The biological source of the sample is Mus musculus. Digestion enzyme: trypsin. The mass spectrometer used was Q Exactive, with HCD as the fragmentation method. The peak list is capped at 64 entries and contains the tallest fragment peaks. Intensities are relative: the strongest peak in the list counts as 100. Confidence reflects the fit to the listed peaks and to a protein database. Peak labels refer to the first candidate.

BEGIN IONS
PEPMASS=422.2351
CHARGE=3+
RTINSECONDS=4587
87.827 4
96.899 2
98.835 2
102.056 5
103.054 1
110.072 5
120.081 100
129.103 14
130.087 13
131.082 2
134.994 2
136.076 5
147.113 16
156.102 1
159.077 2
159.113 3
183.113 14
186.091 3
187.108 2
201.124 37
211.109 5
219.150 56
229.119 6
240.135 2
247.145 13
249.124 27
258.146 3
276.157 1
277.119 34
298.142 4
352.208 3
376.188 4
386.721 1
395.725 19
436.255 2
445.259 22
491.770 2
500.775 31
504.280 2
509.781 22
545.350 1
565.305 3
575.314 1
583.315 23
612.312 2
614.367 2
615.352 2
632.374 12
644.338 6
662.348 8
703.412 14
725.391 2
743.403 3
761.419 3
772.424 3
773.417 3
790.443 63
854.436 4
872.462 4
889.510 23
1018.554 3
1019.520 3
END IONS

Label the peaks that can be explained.
y1+ = 147.113; y2+ = 276.157; y5+ = 632.374; y6+ = 703.412; y6++ = 352.208; y7+ = 790.443; y7++ = 395.725; y8+ = 889.510; y8++ = 445.259; y9+ = 1018.554; y9++ = 509.781; y10++ = 583.315; b2+ = 247.145; b3+ = 376.188; y1-H2O+ = 129.103; y1-NH3+ = 130.087; y2-H2O+ = 258.146; y5-H2O+ = 614.367; y5-NH3+ = 615.352; y7-NH3+ = 773.417; y7-H2O++ = 386.721; y8-H2O++ = 436.255; y9-H2O++ = 500.775; a2+ = 219.150; int. SA-CO = 131.082; int. SA = 159.077; int. VS-CO = 159.113; int. VS = 187.108; int. EV-CO = 201.124; int. EV-H2O = 211.109; int. EV = 229.119; int. FE-CO = 249.124; int. FE = 277.119; immonium E = 102.056; immonium F = 120.081

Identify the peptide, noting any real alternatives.
1) VFEVSASRLEK (0.99)

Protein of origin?
Leucine--tRNA ligase, cytoplasmic (Lars1, Q8BMJ2), residues 29 to 39.

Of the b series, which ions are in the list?
b2 and b3.

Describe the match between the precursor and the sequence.
Using the theoretical m/z of 422.2347, one obtains an error of +0.9 ppm.

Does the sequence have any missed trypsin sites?
Yes; the enzyme missed 1, after R8.